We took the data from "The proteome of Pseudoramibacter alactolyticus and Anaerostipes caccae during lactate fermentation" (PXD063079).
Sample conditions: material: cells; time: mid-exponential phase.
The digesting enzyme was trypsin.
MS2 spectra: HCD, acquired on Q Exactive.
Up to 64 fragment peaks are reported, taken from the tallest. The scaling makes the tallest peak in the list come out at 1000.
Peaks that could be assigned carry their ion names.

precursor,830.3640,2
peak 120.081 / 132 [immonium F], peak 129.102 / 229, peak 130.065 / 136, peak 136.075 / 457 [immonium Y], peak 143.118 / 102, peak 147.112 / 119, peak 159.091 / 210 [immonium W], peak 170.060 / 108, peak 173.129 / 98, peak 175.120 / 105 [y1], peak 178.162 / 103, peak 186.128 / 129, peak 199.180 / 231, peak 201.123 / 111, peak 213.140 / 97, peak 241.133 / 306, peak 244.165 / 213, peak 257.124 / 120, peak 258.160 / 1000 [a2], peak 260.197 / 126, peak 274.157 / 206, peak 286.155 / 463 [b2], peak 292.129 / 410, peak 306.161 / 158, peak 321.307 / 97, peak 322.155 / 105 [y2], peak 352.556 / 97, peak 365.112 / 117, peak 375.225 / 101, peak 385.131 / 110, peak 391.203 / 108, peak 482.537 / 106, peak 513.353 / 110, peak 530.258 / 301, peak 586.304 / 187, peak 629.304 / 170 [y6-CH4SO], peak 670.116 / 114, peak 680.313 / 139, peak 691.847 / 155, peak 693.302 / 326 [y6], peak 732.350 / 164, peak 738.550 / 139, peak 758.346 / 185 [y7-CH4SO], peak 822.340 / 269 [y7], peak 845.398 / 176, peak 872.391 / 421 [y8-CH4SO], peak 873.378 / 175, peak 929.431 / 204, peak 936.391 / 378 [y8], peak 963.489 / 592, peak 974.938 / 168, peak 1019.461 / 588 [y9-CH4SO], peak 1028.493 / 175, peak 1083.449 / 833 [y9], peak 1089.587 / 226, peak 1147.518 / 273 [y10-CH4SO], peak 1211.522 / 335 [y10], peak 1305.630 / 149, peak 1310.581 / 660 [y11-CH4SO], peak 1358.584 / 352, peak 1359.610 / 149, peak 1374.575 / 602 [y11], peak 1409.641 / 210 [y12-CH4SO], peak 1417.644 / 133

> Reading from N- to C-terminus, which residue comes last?
R (arginine).

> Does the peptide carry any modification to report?
Yes. What should be reported: oxidation on M12.

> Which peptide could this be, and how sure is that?
WVYQFNEGNAEM[+15.9949]R (99%)